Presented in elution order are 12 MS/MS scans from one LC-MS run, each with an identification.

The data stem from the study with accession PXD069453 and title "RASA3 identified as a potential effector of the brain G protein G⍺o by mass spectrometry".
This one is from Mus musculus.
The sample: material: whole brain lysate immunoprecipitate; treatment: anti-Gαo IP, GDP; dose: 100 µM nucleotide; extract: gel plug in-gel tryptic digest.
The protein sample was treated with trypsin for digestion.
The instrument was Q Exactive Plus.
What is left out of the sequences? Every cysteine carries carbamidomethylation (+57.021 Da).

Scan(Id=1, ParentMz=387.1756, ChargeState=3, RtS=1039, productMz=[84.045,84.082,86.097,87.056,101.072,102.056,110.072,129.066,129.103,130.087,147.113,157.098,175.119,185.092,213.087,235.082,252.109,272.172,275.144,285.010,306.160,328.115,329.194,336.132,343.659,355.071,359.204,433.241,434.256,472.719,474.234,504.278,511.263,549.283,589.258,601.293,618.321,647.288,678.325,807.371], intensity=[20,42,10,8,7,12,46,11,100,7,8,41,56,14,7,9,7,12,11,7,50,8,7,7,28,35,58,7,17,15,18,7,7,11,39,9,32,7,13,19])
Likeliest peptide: TNHEEDKMR
Confidence: near certain, 99%
PTMs: none
Precursor mass error: -3.3 ppm
Intensity explained: 39%
Order taken from the database: T1-N2
Peak identities: 175.119 y1; 306.160 y2; 434.256 y3; 549.283 y4; 275.144 y4^2; 678.325 y5; 807.371 y6; 472.719 y7^2; 336.132 b3-17; 84.045 imm. E-18; 84.082 imm. K-17; 87.056 imm. N; 102.056 imm. E; 110.072 imm. H

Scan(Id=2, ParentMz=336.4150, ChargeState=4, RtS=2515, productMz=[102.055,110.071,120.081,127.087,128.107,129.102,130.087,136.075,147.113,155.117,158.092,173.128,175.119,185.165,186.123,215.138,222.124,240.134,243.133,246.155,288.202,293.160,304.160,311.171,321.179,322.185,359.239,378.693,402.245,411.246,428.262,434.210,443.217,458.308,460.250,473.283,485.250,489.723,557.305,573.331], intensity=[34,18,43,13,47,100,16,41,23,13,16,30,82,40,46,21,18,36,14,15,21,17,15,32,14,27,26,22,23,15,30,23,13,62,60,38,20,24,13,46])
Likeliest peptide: EKAEEDRYFR
Confidence: near certain, 99%
PTMs: none
Precursor mass error: -0.3 ppm
Intensity explained: 33%
Order taken from the database: E1-E4
Peak identities: 175.119 y1; 322.185 y2; 485.250 y3; 321.179 y4^2; 378.693 y5^2; 443.217 y6^2; 158.092 y1-17; 434.210 y6-18^2; 240.134 b2-18; 311.171 b3-18; 102.055 a1; 120.081 imm. F; 136.075 imm. Y

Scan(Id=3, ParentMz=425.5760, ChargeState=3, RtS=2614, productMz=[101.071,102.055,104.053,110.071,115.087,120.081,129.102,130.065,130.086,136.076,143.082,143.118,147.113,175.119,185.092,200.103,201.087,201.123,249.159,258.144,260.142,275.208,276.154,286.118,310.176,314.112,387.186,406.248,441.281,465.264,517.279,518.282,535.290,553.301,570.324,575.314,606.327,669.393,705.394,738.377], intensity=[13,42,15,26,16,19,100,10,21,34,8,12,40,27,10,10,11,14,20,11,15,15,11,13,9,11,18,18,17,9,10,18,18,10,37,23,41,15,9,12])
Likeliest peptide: KLQAEVAEMKK
Confidence: near certain, 99%
PTMs: none
Precursor mass error: -0.2 ppm
Intensity explained: 54%
Order taken from the database: K1-A4
Peak identities: 147.113 y1; 275.208 y2; 406.248 y3; 535.290 y4; 606.327 y5; 705.394 y6; 441.281 b4; 570.324 b5; 669.393 b6; 129.102 y1-18; 130.086 y1-17; 517.279 y4-18; 553.301 b5-17; 101.071 imm. Q; 102.055 imm. E; 104.053 imm. M

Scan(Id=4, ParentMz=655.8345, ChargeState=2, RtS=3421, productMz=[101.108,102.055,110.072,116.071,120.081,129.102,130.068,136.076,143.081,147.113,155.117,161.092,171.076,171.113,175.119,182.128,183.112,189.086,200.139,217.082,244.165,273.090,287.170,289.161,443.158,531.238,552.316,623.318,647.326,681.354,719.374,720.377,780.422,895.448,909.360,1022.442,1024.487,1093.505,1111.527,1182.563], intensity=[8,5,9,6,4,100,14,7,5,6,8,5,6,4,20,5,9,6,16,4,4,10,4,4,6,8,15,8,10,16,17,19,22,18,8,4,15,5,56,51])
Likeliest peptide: KASEDVEYTLR
Confidence: near certain, 99%
PTMs: none
Precursor mass error: +2.3 ppm
Intensity explained: 53%
Order taken from the database: Y8-L10
Peak identities: 175.119 y1; 552.316 y4; 681.354 y5; 780.422 y6; 895.448 y7; 1024.487 y8; 1111.527 y9; 1182.563 y10; 200.139 b2; 287.170 b3; 531.238 b5; 1093.505 y9-18; 182.128 b2-18; 183.112 b2-17; 101.108 a1; 189.086 int. SE-28; 217.082 int. SE; 102.055 imm. E; 136.076 imm. Y

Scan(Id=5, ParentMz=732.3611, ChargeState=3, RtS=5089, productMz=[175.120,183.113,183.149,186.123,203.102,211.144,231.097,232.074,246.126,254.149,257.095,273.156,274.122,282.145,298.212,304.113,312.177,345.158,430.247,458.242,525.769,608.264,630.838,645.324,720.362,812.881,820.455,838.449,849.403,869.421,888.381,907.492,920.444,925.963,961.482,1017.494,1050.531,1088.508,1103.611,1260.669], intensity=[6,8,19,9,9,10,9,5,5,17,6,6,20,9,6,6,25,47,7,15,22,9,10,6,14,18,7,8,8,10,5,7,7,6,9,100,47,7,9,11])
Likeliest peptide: LCALLYGDSGKPAEGGGSVTSR
Confidence: very likely, 90%
PTMs: only the fixed ones
Precursor mass error: -3.4 ppm
Intensity explained: 54%
Order taken from the database: L1-C2, Y6-D8, S9-K11, G15-S21
Peak identities: 175.120 y1; 720.362 y8; 849.403 y9; 920.444 y10; 1017.494 y11; 645.324 y14^2; 812.881 y17^2; 869.421 y18^2; 925.963 y19^2; 961.482 y20^2; 274.122 b2; 345.158 b3; 458.242 b4; 246.126 a2; 430.247 a4; 186.123 int. GK; 232.074 int. CA; 273.156 int. SGK; 298.212 int. ALL

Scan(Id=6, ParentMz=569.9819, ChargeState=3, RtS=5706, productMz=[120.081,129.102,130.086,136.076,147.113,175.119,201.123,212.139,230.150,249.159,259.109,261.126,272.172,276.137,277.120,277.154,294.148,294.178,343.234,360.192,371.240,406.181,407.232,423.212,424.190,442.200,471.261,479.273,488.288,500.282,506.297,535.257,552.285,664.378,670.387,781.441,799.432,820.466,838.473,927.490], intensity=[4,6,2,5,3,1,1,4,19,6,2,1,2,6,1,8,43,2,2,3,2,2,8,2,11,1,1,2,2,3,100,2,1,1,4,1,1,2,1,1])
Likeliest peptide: EVSRPIVGAEGLEVPR
Confidence: very likely, 90%
PTMs: none
Precursor mass error: -4.5 ppm
Intensity explained: 8%
Order taken from the database: E1-V7, G11-L12
Peak identities: 175.119 y1; 272.172 y2; 371.240 y3; 500.282 y4; 670.387 y6; 799.432 y7; 927.490 y9; 838.473 b8; 664.378 b6-18; 820.466 b8-18; 201.123 a2

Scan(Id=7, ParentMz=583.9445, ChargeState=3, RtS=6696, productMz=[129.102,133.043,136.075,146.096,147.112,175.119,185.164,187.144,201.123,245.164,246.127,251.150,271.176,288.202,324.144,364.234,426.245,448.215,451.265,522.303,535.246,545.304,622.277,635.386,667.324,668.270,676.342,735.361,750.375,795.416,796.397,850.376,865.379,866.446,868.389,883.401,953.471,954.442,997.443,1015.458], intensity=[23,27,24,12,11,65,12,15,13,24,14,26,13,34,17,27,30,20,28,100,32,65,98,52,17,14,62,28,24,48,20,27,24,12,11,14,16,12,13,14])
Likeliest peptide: WHTQDLSFLSSSADR
Confidence: near certain, 99%
PTMs: none
Precursor mass error: -0.1 ppm
Intensity explained: 30%
Order taken from the database: W1-H2, T3-D5, L6-S7, S12-D14
Peak identities: 175.119 y1; 448.215 y4; 535.246 y5; 622.277 y6; 735.361 y7; 324.144 b2; 668.270 b5; 868.389 b7; 1015.458 b8; 850.376 b7-18; 997.443 b8-18

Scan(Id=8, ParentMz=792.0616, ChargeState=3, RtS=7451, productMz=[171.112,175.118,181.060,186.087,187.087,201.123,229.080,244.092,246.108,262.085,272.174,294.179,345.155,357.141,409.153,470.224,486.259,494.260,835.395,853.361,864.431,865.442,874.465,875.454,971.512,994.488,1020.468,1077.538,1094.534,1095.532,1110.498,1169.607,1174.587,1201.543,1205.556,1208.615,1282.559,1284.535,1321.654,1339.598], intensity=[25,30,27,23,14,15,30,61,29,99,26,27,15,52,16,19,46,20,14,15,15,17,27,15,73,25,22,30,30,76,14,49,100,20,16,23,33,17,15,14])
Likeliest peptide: GQPPAATGPGADGQPTPPWITMAR
Confidence: very likely, 90%
PTMs: none
Precursor mass error: +4.0 ppm
Intensity explained: 28%
Order taken from the database: G1-Q2, P3-D12, G13-Q14, P15-T16, P18-A23
Peak identities: 175.118 y1; 874.465 y7; 971.512 y8; 486.259 y8^2; 1169.607 y10; 186.087 b2; 1020.468 b12; 1205.556 b14; 244.092 int. GAD

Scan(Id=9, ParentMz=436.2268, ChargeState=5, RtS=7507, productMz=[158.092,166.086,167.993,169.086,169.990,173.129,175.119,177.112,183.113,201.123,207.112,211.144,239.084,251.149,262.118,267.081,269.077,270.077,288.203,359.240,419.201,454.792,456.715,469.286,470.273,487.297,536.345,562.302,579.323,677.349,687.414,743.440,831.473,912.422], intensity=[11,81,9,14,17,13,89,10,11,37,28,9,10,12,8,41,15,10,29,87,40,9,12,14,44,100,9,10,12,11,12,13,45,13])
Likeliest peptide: KHEALMSDLSAYGSSIQALR
Confidence: very likely, 90%
PTMs: none
Precursor mass error: +1.4 ppm
Intensity explained: 61%
Order taken from the database: K1-L5, M6-D8, L9-Y12, G13-S14, S15-I16
Peak identities: 175.119 y1; 288.203 y2; 359.240 y3; 487.297 y4; 687.414 y6; 831.473 y8; 579.323 b5; 912.422 b8; 456.715 b8^2; 158.092 y1-17; 469.286 y4-18; 470.273 y4-17; 562.302 b5-17; 173.129 int. LS-28; 183.113 int. LS-18; 201.123 int. LS

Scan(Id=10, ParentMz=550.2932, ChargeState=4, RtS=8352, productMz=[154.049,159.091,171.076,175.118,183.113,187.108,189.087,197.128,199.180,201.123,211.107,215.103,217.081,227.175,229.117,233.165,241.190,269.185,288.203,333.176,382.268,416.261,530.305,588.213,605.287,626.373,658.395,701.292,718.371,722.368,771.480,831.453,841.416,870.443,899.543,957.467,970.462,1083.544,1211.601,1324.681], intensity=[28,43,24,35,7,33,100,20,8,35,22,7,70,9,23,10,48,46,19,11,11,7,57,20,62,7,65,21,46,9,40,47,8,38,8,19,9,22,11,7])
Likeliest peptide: SELDQLRQEAEQLKNQIR
Confidence: very likely, 90%
PTMs: none
Precursor mass error: -0.6 ppm
Intensity explained: 36%
Order taken from the database: S1-E2, L3-E11
Peak identities: 175.118 y1; 288.203 y2; 416.261 y3; 530.305 y4; 658.395 y5; 771.480 y6; 899.543 y7; 217.081 b2; 189.087 a2

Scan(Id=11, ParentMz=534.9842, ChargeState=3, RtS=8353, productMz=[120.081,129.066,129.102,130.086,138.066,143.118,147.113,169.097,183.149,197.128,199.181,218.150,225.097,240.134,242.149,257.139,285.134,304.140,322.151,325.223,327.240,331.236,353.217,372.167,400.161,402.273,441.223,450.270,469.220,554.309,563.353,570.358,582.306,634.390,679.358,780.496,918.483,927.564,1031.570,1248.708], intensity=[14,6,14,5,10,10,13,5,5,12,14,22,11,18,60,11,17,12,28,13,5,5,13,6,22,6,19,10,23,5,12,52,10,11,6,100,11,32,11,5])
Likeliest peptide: AGILPSHFPLPAAIAK
Confidence: near certain, 99%
PTMs: none
Precursor mass error: +0.9 ppm
Intensity explained: 76%
Order taken from the database: A1-G2, P5-H7, P9-L10, P11-A12
Peak identities: 147.113 y1; 218.150 y2; 331.236 y3; 402.273 y4; 570.358 y6; 780.496 y8; 927.564 y9; 1248.708 y12; 129.066 b2; 242.149 b3; 129.102 y1-18; 130.086 y1-17; 169.097 int. PA; 225.097 int. SH; 240.134 int. PAA; 257.139 int. HF-28; 285.134 int. HF; 304.140 int. PSH-18; 322.151 int. PSH; 353.217 int. LPAA; 372.167 int. SHF; 450.270 int. PLPAA; 469.220 int. PSHF; 563.353 int. PLPAAI; 679.358 int. PSHFPL; 120.081 imm. F

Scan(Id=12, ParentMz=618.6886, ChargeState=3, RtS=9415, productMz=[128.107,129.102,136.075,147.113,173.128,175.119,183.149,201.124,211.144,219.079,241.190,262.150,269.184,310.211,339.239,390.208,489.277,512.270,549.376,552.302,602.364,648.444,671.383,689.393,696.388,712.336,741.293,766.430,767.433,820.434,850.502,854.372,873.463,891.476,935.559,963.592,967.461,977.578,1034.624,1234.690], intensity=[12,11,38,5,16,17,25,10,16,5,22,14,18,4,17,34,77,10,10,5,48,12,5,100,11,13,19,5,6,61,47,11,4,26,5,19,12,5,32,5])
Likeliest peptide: KPIPLVSDLAMSLVQSR
Confidence: near certain, 99%
PTMs: none
Precursor mass error: -0.3 ppm
Intensity explained: 76%
Order taken from the database: K1-I3, P4-L5, S7-D8
Peak identities: 175.119 y1; 262.150 y2; 390.208 y3; 489.277 y4; 602.364 y5; 689.393 y6; 820.434 y7; 891.476 y8; 339.239 b3; 549.376 b5; 648.444 b6; 850.502 b8; 963.592 b9; 1034.624 b10; 671.383 y6-18; 873.463 y8-18; 1234.690 b12-18; 173.128 int. SL-28; 183.149 int. PI-28; 201.124 int. SL; 211.144 int. PI; 219.079 int. MS; 310.211 int. PLV; 512.270 int. PLVSD